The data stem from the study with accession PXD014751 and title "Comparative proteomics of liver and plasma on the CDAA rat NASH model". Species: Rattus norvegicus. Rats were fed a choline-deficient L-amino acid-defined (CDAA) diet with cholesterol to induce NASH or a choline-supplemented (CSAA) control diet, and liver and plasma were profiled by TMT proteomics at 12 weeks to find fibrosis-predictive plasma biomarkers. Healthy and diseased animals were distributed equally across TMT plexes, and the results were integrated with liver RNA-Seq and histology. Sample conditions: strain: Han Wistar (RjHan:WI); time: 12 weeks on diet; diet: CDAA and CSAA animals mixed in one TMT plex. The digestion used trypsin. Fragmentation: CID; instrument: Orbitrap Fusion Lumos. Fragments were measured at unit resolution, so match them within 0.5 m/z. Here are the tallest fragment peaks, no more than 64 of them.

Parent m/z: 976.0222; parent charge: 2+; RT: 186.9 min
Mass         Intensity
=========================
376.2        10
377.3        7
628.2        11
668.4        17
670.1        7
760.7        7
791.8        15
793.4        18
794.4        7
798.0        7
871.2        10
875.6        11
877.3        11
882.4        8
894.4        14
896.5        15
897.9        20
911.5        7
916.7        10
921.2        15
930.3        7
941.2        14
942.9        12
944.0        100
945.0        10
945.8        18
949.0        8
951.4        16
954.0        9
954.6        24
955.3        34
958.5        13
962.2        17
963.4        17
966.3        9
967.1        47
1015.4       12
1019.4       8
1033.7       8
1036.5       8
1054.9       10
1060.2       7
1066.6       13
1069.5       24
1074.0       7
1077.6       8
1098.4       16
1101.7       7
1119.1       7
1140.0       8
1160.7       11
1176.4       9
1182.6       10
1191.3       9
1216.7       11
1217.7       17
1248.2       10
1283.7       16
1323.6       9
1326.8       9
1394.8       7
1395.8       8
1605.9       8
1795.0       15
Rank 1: (tmt)-LLTAYYDVDYEK(tmt)
Reliability: very high, 99%
Not ruled out: n/a
Formula: C86[13C]8H141N15[15N]2O27 | Theoretical neutral mass: 1950.0392 Da | Cleavages seen: 6 of 11 | Protein's organism: Rattus norvegicus | Cleavage: one end was not made by the enzyme
Fragment matches: [(668.4, "y3"), (882.4, "y5"), (1160.7, "y7"), (1323.6, "y8"), (1394.8, "y9"), (954.6, "b6"), (1283.7, "b9"), (967.1, "precursor-H2O++"), (1395.8, "y9 isotope")]